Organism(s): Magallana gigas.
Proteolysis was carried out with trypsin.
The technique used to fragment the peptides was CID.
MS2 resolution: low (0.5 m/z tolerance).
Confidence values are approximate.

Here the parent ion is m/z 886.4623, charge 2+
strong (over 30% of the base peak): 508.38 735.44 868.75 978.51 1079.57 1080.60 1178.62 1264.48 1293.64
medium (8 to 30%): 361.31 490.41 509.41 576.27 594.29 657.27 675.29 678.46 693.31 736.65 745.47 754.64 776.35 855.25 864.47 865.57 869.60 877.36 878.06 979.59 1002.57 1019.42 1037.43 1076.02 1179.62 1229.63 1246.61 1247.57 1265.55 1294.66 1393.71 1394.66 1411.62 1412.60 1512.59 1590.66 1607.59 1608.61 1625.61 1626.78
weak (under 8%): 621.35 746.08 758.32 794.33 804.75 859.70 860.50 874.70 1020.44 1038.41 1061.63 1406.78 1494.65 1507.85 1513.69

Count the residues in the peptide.
Residue count: 16.

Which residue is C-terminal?
Lysine, K.

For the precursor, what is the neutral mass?
It comes to 1770.910 Da, via (m/z − 1.00728) × 2.

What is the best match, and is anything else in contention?
YTTLDVTNEGGIFTIK - secure

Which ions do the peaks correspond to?
361.31 = y(3); 508.38 = y(4); 621.35 = y(5); 678.46 = y(6); 735.44 = y(7); 864.47 = y(8); 978.51 = y(9); 1079.57 = y(10); 1178.62 = y(11); 1293.64 = y(12); 1406.78 = y(13); 1507.85 = y(14); 754.64 = y(14)++; 594.29 = b(5); 693.31 = b(6); 794.33 = b(7); 1037.43 = b(9); 1264.48 = b(12); 1411.62 = b(13); 1512.59 = b(14); 1061.63 = y(10)-H2O; 745.47 = y(14)-H2O++; 576.27 = b(5)-H2O; 675.29 = b(6)-H2O; 776.35 = b(7)-H2O; 1019.42 = b(9)-H2O; 1246.61 = b(12)-H2O; 1247.57 = b(12)-NH3; 1393.71 = b(13)-H2O; 1394.66 = b(13)-NH3; 1494.65 = b(14)-H2O; 877.36 = p-H2O++; 509.41 = y(4) isotope; 865.57 = y(8) isotope; 979.59 = y(9) isotope; 1038.41 = b(9) isotope; 1080.60 = y(10) isotope; 1179.62 = y(11) isotope; 1265.55 = b(12) isotope; 1294.66 = y(12) isotope; 1412.60 = b(13) isotope; 1513.69 = b(14) isotope

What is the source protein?
ACB domain-containing protein (A0A8W8JWQ8), residues 135 to 150 (other genes whose proteins hold it: 3).

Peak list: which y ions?
y3, y4, y5, y6, y7, y8, y9, y10, y11, y12, y13 and y14.

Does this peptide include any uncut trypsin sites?
No.

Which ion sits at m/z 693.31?
The signal at m/z 693.31 corresponds to b(6), namely the first 6 residues (YTTLDV), charge 1+.